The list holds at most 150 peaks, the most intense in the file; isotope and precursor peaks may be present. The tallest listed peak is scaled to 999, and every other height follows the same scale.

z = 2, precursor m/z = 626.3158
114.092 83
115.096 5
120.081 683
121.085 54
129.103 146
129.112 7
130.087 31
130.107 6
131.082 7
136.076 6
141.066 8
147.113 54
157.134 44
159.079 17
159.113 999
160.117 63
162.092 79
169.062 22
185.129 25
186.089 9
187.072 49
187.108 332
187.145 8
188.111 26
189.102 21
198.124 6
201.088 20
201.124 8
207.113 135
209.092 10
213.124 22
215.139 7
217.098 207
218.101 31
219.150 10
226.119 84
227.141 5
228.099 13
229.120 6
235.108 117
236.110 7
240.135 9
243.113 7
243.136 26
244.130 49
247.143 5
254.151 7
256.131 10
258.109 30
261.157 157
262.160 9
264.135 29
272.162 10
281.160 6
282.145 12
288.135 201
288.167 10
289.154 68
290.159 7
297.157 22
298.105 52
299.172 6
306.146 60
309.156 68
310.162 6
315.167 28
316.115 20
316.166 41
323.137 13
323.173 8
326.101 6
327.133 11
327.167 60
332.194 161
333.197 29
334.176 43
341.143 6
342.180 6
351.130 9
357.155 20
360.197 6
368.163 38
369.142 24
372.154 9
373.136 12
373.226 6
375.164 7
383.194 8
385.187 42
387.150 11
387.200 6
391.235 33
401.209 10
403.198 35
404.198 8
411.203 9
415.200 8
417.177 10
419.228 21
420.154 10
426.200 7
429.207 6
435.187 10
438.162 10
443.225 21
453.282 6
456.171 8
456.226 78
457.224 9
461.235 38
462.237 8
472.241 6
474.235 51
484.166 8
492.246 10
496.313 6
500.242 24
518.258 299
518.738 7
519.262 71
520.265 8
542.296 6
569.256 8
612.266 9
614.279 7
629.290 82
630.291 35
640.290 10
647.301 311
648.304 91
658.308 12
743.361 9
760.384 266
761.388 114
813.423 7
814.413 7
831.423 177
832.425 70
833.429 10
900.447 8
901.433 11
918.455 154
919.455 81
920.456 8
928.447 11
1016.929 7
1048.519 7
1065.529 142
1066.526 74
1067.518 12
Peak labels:
Imm-F 120.081
Imm-F isotope 121.085
y1-H2O+ 129.103
y1-NH3+ 130.087
y1-H2O+ isotope 130.107
int. SA-CO 131.082
int. SA-H2O 141.066
y1+ 147.113
int. AI-CO 157.134
int. SA 159.079
a2+ 159.113
a2+ isotope 160.117
int. EG-H2O 169.062
int. AI 185.129
int. AN 186.089
int. EG 187.072
b2+ 187.108
b2+ isotope 188.111
int. EA 201.088
int. FS-CO 207.113
int. IE-CO 215.139
int. FS-H2O 217.098
int. FS-H2O isotope 218.101
int. VF-CO 219.150
int. FS 235.108
int. FS isotope 236.110
int. IE 243.136
y2-NH3+ 244.130
int. VF 247.143
int. SAI-H2O 254.151
int. GEA 258.109
y2+ 261.157
y2+ isotope 262.160
int. SAI 272.162
int. FSA-H2O 288.135
int. EGE-H2O 298.105
int. FSA 306.146
y3-NH3+ 315.167
int. EGE 316.115
b3-H2O+ 316.166
y3+ 332.194
y3+ isotope 333.197
b3+ 334.176
int. GEAN 372.154
int. EGEA 387.150
b4-H2O+ 403.198
b4-H2O+ isotope 404.198
int. FSAI 419.228
y4-H2O+ 443.225
y4+ 461.235
y4+ isotope 462.237
b5-H2O+ 474.235
b5+ 492.246
y5+ 518.258
y5+ isotope 519.262
y5+ 2nd isotope 520.265
y6-H2O+ 629.290
y6-H2O+ isotope 630.291
y6+ 647.301
y6+ isotope 648.304
y7-NH3+ 743.361
y7+ 760.384
y7+ isotope 761.388
y8+ 831.423
y8+ isotope 832.425
y8+ 2nd isotope 833.429
y9-H2O+ 900.447
y9-NH3+ 901.433
y9+ 918.455
y9+ isotope 919.455
y9+ 2nd isotope 920.456
y10+ 1065.529
y10+ isotope 1066.526
Proposed sequence: SVFSAIEGEANK
Confidence: near certain, 99%
PTMs: none
Calculated monoisotopic mass: 1250.6143 Da
Mass error: +2.2 ppm
Protein: Poly(A)-specific ribonuclease PNLDC1 (PNLDC1, Q8NA58)
Precursor neutral mass: 1250.617 Da
Order taken from the database: S1-V2

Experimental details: Taxonomy: Homo sapiens. The fragments were produced by HCD.